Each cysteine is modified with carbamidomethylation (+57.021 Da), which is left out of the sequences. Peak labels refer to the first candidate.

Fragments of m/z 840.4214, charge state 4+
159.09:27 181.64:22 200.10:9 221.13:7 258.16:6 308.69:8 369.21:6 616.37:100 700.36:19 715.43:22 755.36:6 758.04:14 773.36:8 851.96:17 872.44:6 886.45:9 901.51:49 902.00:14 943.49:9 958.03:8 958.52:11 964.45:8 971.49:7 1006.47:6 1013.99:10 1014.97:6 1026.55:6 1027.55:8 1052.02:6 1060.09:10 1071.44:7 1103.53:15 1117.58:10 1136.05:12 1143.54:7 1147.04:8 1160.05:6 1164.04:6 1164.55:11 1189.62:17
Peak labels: 616.37: y6, 308.69: y6^2+, 715.43: y7, 901.51: y8, 1052.02: y19^2+, 773.36: b7, 886.45: b8, 1143.54: b10, 755.36: b7-H2O, 1164.04: b21-H2O^2+, 1164.55: b21-NH3^2+, 369.21: internal-PGTI, 159.09: W immonium
Top candidate: VSQTEDLIEQLYGDSHAIEESIWVPGTITK [0.60]
Observed mass: 3357.656 Da

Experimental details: Species of origin: Saccharomyces cerevisiae. Vacuole isolation from stationary-phase cells; digestion with the Preomics iST kit; label-free DDA on an Orbitrap Eclipse with FAIMS (-45/-65 V); Proteome Discoverer search against UniProt yeast, 1% FDR. Recorded for this sample: strain: BY4741; material: isolated vacuoles; genotype: vps35 deletion; time: stationary phase. The protease used was trypsin. The measurements used Orbitrap Eclipse as the mass spectrometer and HCD for fragmentation.